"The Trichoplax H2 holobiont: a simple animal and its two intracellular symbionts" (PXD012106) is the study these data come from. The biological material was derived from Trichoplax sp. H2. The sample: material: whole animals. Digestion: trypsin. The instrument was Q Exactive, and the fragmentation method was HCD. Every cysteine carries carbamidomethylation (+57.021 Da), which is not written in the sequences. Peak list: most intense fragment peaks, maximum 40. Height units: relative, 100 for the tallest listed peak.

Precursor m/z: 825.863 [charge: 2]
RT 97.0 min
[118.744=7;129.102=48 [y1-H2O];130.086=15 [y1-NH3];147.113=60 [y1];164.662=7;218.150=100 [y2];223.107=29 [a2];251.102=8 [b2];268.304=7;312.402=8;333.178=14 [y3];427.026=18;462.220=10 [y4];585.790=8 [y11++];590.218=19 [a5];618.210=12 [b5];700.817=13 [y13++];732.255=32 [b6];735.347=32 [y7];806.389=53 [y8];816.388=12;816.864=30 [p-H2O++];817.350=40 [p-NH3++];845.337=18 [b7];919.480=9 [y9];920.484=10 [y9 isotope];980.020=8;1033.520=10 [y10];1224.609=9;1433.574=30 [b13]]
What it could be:
- SYDDHNIASSVEDAK (99%)
Modified residues: none
Backbone bonds with an ion: 10 of 14
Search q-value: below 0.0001
Protein: Eukaryotic translation initiation factor 3 subunit M (TRIADDRAFT_63476, B3RK58)
Precursor neutral mass: 1649.711 Da
Residues the ladder does not order: S1-Y2, S9-V11